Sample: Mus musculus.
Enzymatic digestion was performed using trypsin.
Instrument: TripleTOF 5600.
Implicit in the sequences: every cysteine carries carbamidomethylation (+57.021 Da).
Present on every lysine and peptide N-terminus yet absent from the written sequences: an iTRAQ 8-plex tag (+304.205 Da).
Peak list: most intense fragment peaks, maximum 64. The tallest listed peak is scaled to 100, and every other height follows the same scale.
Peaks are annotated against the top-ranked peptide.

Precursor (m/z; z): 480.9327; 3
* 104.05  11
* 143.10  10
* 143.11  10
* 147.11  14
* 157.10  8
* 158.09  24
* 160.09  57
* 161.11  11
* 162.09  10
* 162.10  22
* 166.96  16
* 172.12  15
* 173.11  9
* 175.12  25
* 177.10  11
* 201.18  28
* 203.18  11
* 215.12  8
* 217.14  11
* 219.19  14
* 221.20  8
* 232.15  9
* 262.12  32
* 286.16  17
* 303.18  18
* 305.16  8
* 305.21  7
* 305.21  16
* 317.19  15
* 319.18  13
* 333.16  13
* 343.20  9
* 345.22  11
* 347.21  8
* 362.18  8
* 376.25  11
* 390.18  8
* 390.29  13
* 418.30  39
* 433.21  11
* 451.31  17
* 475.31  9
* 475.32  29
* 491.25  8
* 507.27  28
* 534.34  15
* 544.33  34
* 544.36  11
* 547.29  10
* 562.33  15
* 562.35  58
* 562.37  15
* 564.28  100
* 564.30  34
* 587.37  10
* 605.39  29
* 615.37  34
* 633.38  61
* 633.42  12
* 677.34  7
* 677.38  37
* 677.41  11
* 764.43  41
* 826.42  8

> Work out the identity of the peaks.
633.38	b4
562.35	b3
764.43	b5
418.30	b1
677.38	y7
544.33	b3-18
564.30	y6
615.37	b4-18
475.32	b2
507.27	y5
175.12	y1
303.18	y3
534.34	a3
333.16	GGFA internal

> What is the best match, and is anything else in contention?
1. LGSAMIGGFAGR 0.99

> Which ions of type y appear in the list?
y1, y3, y5, y6 and y7.